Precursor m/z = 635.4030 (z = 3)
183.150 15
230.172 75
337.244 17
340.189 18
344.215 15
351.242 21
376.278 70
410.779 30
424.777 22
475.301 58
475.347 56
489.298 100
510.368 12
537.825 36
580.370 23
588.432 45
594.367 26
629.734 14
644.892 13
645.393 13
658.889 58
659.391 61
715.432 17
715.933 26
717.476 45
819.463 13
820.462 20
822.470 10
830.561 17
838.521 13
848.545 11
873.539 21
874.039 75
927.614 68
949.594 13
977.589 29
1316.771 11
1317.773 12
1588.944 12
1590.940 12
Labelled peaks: cleaved tag (230.172), internal EPL (340.189), b1 (344.215), b2²⁺ (351.242), y1 (376.278), b3²⁺ (424.777), y2 (475.347), b4²⁺ (489.298), b5²⁺ (537.825), y3 (588.432), b6²⁺ (594.367), p-NH3³⁺ (629.734), b7²⁺ (658.889), b7²⁺ isotope (659.391), b8²⁺ (715.432), b8²⁺ isotope (715.933), y4 (717.476), y5 (830.561), b3 (848.545), y6 (927.614), a4 (949.594), b4 (977.589), b7 (1316.771), b7 isotope (1317.773)
Rank 1: [+229.1629]-NK[+229.1629]FEPLELVK[+229.1629] (0.99)
Calculated mass: 1903.1751 Da
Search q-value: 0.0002
Protein: DNA polymerase I (polA, B8FU82)
Protein's organism: Desulfitobacterium hafniense
Stretches of unproven order: none

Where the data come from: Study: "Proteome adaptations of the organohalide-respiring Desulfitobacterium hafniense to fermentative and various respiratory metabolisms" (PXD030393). The sample analysed here came from Desulfitobacterium hafniense DCB-2. The proteins had been digested by trypsin. Peptides were fragmented with HCD and the spectra were recorded on Orbitrap Fusion Lumos.